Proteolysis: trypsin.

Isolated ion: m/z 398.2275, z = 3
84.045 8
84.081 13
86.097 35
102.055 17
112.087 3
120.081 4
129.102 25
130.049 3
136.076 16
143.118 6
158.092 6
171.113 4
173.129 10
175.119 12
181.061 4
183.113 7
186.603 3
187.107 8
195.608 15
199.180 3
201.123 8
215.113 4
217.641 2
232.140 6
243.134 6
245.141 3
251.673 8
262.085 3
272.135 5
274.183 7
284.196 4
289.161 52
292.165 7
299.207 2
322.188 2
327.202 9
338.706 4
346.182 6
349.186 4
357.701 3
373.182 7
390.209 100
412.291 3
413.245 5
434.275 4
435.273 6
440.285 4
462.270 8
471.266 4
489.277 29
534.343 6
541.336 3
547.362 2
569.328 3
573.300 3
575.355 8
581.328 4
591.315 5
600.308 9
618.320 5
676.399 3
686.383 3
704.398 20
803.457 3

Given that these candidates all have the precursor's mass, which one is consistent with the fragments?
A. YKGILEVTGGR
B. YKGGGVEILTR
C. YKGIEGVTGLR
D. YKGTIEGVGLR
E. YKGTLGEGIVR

A. The number of matched b and y ions is 14 for A, 4 for B, 5 for C, 3 for D and 4 for E.

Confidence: strong, 95%
Identified fragments:
- E-H2O immonium, 84.045
- K-NH3 immonium, 84.081
- L/I immonium, 86.097
- E immonium, 102.055
- R-NH3 immonium, 112.087
- Y immonium, 136.076
- internal GI-CO, 143.118
- y(1)-NH3, 158.092
- internal GI, 171.113
- internal VT-CO, 173.129
- y(1), 175.119
- internal VT-H2O, 183.113
- y(4)-H2O²⁺, 186.603
- y(4)²⁺, 195.608
- internal VT, 201.123
- y(2)-NH3, 215.113
- y(2), 232.140
- internal LE, 243.134
- y(5)²⁺, 245.141
- y(3)-NH3, 272.135
- internal GIL, 284.196
- y(3), 289.161
- b(2), 292.165
- internal KGI, 299.207
- b(3), 349.186
- y(4)-NH3, 373.182
- y(4), 390.209
- internal KGIL, 412.291
- a(4), 434.275
- b(4), 462.270
- y(5)-H2O, 471.266
- y(5), 489.277
- a(5), 547.362
- b(5), 575.355
- y(6)-H2O, 600.308
- y(6), 618.320
- a(6), 676.399
- b(6)-H2O, 686.383
- b(6), 704.398
- b(7), 803.457